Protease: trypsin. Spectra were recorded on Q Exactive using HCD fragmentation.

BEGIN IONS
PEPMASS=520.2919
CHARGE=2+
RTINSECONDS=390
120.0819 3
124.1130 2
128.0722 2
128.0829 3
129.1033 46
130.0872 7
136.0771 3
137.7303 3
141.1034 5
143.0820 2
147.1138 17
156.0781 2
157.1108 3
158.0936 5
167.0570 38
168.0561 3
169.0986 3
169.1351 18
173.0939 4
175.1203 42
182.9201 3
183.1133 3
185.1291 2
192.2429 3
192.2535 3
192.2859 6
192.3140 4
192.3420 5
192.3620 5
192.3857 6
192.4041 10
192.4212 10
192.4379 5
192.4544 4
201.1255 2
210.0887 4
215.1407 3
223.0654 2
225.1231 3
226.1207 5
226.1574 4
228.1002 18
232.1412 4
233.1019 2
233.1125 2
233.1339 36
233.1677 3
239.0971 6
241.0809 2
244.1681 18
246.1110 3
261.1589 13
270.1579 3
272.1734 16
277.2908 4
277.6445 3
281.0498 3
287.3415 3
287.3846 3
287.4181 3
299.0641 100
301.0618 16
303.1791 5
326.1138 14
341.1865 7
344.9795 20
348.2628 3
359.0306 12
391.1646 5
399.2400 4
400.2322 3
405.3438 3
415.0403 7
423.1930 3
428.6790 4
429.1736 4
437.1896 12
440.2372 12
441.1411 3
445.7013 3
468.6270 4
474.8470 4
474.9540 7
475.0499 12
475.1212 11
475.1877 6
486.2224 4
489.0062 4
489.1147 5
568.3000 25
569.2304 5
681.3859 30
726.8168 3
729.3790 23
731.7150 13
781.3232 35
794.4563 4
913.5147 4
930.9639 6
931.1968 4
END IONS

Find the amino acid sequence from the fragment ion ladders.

Precursor m/z 520.2919 at 2+ works out to 1038.569 Da neutral mass.

The y ions, taken from the C-terminus, build up from water plus a proton (19.018):
y1 175.1203: +156.1025 = R
y2 303.1791: +128.0588 = Q
y3 440.2372: +137.0581 = H
y4 568.3000: +128.0628 = Q
y5 681.3859: +113.0859 = L/I
y6 794.4563: +113.0704 = L/I
Intact peptide (MH+) less the final y ion: 245.12 = an unresolved gap

So far the sequence reads [gap 245.12]LLQHQR, with masses in place of the unread parts. L = Leu or Ile.

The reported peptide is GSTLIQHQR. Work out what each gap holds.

GST weighs 245.101, for the gap of 245.12.
Peptide mass: 1038.557 Da (calculated).

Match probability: 0.99
Peak assignments:
y1-H2O 157.1108
y1-NH3 158.0936
y1 175.1203
b3-H2O 228.1002
b3 246.1110
y2 303.1791
b4-H2O 341.1865
y3 440.2372
y4 568.3000
y5 681.3859
y6 794.4563